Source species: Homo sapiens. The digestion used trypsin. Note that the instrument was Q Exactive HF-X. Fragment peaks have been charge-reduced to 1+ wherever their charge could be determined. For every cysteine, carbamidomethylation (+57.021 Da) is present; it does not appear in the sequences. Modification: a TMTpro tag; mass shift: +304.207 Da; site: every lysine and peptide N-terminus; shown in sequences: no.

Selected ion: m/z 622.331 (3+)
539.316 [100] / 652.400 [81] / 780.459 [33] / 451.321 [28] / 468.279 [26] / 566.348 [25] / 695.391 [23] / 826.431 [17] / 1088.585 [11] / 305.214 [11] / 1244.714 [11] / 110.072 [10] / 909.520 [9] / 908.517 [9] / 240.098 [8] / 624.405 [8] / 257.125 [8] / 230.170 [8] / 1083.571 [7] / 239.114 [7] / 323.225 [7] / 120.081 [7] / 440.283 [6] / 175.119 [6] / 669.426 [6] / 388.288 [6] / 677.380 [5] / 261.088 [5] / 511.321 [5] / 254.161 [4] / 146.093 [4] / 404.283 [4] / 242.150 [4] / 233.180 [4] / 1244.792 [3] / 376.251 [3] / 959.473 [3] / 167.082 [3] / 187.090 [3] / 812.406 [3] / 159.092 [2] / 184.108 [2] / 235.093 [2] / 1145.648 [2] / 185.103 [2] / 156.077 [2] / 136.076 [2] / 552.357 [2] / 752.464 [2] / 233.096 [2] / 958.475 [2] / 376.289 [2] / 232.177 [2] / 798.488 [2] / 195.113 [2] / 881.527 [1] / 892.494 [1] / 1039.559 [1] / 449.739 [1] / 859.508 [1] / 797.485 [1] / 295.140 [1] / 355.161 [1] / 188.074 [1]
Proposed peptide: YAIQQMMEDK (confident)
Modifications: only the fixed ones
Chemical formula: C69[13C]14H135N15[15N]4O24S2
Share of listed intensity explained: 72%
Backbone bonds with an ion: 9 of 9
Protein match: Myomesin-2 (MYOM2, P54296)
Order taken from the database: none
Explained peaks:
136.076: imm Y
233.096: internal ME-CO
242.150: internal IQ
257.125: internal QQ
261.088: internal ME
305.214: tag ion
440.283: a1
451.321: y1
468.279: b1
511.321: a2
539.316: b2
566.348: y2
624.405: a3
652.400: b3
677.380: y3-H2O
695.391: y3
752.464: a4
780.459: b4
826.431: y4
908.517: b5
909.520: b5 isotope
1039.559: b6